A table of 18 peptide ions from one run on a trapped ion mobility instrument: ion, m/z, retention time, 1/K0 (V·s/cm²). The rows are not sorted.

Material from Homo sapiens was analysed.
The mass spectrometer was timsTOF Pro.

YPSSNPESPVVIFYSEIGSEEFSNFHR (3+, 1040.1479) RT 97.3 min; 1/K0 = 1.029
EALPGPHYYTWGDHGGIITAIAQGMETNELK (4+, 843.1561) RT 87.8 min; 1/K0 = 0.947
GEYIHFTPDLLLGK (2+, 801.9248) RT 76.6 min; 1/K0 = 1.077
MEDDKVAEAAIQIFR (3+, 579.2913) RT 73.5 min; 1/K0 = 0.877
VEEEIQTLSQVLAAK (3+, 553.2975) RT 75.4 min; 1/K0 = 0.832
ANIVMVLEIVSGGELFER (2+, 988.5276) RT 109.3 min; 1/K0 = 1.185
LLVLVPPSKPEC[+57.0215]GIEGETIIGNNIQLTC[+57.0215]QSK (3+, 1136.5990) RT 82.5 min; 1/K0 = 1.112
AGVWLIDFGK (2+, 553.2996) RT 81.6 min; 1/K0 = 0.875
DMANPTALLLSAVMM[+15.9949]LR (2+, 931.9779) RT 113.0 min; 1/K0 = 1.152
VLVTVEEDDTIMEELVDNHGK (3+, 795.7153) RT 83.2 min; 1/K0 = 1.002
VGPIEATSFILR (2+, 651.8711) RT 74.9 min; 1/K0 = 0.947
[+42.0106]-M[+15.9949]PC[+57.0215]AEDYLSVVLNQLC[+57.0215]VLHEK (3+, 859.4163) RT 92.5 min; 1/K0 = 1.051
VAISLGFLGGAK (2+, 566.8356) RT 74.2 min; 1/K0 = 0.915
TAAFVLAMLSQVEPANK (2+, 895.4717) RT 94.9 min; 1/K0 = 1.127
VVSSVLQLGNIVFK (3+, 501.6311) RT 89.2 min; 1/K0 = 0.859
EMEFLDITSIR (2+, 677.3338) RT 81.8 min; 1/K0 = 0.961
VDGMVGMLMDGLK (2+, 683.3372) RT 86.1 min; 1/K0 = 0.965
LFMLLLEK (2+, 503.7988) RT 81.7 min; 1/K0 = 0.848